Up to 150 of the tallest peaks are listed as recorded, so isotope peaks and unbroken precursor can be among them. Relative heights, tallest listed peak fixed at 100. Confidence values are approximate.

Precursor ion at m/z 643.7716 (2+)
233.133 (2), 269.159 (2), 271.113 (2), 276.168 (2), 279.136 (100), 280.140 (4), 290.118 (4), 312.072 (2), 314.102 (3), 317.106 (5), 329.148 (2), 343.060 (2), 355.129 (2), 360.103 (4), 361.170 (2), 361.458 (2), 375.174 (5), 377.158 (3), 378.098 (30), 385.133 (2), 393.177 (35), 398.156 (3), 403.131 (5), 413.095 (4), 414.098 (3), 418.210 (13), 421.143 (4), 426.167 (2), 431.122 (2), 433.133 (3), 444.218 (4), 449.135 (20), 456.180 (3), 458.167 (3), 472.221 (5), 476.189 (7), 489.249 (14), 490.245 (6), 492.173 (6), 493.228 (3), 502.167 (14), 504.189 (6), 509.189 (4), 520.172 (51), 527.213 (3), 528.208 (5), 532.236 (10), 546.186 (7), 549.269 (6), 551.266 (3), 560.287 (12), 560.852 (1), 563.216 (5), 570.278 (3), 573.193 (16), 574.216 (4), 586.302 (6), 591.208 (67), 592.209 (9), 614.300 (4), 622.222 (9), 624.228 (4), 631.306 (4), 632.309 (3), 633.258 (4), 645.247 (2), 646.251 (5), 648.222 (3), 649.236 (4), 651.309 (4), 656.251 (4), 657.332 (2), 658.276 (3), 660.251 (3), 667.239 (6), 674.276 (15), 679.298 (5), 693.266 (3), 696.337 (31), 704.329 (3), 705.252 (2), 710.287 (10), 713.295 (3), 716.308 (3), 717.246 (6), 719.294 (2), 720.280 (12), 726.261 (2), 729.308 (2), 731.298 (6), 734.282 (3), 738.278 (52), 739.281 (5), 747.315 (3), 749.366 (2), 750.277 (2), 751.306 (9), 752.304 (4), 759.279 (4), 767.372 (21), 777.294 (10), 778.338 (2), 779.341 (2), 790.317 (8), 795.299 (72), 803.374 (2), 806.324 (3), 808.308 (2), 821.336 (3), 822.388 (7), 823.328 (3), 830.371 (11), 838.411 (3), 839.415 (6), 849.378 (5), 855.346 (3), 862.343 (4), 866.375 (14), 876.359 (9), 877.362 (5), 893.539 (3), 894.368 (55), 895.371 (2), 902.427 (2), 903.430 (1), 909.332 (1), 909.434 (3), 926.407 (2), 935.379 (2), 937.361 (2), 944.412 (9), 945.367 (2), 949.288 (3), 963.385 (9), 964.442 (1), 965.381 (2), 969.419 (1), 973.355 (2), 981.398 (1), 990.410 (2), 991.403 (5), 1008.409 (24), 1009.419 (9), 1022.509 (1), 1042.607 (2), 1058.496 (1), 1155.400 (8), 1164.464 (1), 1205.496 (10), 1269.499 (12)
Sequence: DDM[+15.9949]AAAFGVNPY
ID confidence: 0.99
Modified residues: oxidation on M3 | Mass error: +0.1 ppm | Bond coverage: 8 of 11 | Precursor neutral mass: 1285.529 Da | Termini: one end was not made by the enzyme | Order taken from the database: D1-M3, P11-Y12
Fragment annotation: 279.136 is y2 | 280.140 is y2 isotope | 290.118 is internal-M[+15.9949]AA | 378.098 is b3 | 385.133 is b4-CH4SO | 393.177 is y3 | 418.210 is internal-FGVN | 421.143 is a4 | 431.122 is b4-H2O | 449.135 is b4 | 492.173 is a5 | 502.167 is b5-H2O | 520.172 is b5 | 527.213 is b6-CH4SO | 532.236 is y5-NH3 | 549.269 is y5 | 563.216 is a6 | 573.193 is b6-H2O | 591.208 is b6 | 592.209 is b6 isotope | 674.276 is b7-CH4SO | 696.337 is y6 | 710.287 is a7 | 731.298 is b8-CH4SO | 738.278 is b7 | 739.281 is b7 isotope | 767.372 is y7 | 777.294 is b8-H2O | 795.299 is b8 | 830.371 is b9-CH4SO | 838.411 is y8 | 866.375 is a9 | 876.359 is b9-H2O | 877.362 is b9-H2O isotope | 894.368 is b9 | 895.371 is b9 isotope | 944.412 is b10-CH4SO | 990.410 is b10-H2O | 1008.409 is b10 | 1009.419 is b10 isotope

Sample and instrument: In terms of species, the sample is from Phytophthora nicotianae. Sample details: material: zoospore cell body membrane fraction; time: zoospore stage; medium: V8 liquid medium, then 2% water agar for 7 days, zoospores released in water; extract: membrane-enriched (Mem-PER), SDS-PAGE gel band in-gel tryptic digest. The digestion used trypsin. The mass spectrometer was timsTOF Pro.